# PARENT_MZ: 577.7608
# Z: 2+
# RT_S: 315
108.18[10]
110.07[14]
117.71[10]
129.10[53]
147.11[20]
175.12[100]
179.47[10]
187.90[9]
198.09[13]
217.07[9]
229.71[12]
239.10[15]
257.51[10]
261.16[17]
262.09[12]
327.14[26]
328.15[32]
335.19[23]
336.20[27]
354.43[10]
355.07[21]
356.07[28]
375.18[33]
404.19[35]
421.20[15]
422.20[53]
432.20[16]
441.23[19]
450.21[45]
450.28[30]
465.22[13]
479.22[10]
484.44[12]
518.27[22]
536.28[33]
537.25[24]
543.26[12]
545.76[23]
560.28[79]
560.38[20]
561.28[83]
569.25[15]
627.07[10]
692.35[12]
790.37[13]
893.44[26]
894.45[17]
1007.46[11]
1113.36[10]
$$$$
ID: M(ox)NSNDSTKNK
P(correct): 0.90
Theoretical neutral mass: 1153.5034 Da | Precursor error: +3.2 ppm | Share of listed intensity explained: 17% | Backbone bonds with an ion: 5 of 9 | Protein: Transposase IS3/IS911 family protein (Amuc_0127, B2ULS7) | Protein positions: 1-10 | Species: Akkermansia muciniphila | Stretches of unproven order: S3-N4, D5-K8
Matched peaks: y1 = 147.11, y2 = 261.16, y6 = 692.35, y8 = 893.44, y9 = 1007.46, b2 = 262.09, y1-H2O = 129.10, b2-CH4SO = 198.09, parent-CH4SO^2+ = 545.76, parent-NH3^2+ = 569.25

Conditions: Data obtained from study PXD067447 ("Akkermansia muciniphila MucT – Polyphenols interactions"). Sample origin: Akkermansia muciniphila ATCC BAA-835. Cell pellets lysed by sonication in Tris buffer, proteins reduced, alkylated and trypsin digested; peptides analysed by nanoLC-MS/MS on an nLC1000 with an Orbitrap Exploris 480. Conditions of this sample: strain: MucT (ATCC BAA-835); material: cells; medium: basal medium; treatment: vehicle control; time: 21 h. Proteins were digested with trypsin. Spectra from Orbitrap Exploris 480, fragmentation method HCD.